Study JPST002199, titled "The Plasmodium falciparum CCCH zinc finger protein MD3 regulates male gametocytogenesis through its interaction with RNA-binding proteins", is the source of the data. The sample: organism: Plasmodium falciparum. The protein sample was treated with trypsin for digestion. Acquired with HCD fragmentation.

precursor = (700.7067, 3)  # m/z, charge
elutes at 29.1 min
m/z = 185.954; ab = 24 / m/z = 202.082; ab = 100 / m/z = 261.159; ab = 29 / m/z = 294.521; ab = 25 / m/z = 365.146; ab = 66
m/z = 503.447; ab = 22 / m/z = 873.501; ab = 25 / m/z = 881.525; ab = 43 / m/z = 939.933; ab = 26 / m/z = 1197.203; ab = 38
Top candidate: SNYVIGELQSQPNPALKNK 60%; else another sequence or form 40%
Peak identities: {"b2": 202.082, "b3": 365.146, "y8": 881.525, "y2": 261.159}